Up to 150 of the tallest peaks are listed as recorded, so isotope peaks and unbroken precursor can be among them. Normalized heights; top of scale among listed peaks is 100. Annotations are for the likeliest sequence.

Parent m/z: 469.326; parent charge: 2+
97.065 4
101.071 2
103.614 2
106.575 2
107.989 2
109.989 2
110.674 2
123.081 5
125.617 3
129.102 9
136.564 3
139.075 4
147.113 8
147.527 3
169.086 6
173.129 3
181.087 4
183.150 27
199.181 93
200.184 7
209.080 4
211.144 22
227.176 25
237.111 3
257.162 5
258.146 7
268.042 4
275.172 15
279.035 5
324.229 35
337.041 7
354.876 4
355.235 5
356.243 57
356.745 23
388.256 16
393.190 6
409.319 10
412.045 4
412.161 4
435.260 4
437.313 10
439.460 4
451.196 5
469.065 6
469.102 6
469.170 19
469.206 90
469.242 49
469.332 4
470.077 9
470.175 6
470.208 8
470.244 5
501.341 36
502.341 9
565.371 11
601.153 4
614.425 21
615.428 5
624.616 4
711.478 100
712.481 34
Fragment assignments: Imm-Q at 101.071 | y1-H2O at 129.102 | y1 at 147.113 | internal IP-CO at 183.150 | a2 at 199.181 | a2 M+1 at 200.184 | internal IP at 211.144 | b2 at 227.176 | y2-H2O at 257.162 | y2-NH3 at 258.146 | y2 at 275.172 | b3 at 324.229 | internal LLQ at 355.235 | y6^2 at 356.243 | y6^2 M+1 at 356.745 | y3 at 388.256 | a4 at 409.319 | b4 at 437.313 | y4 at 501.341 | y4 M+1 at 502.341 | internal PLLLQ at 565.371 | y5 at 614.425 | y5 M+1 at 615.428 | y6 at 711.478 | y6 M+1 at 712.481
Peptide: IIPLLLQK
Reliability: 0.99
Mods: none; Calculated monoisotopic mass: 936.6372 Da; Matched intensity: 66%; Bond coverage: 6 of 7; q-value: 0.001; Precursor neutral mass: 936.637 Da

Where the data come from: Sample: Plasmodium berghei ANKA. The sample: strain: ANKA. Digestion enzyme: trypsin. Source instrument: Orbitrap Fusion Lumos.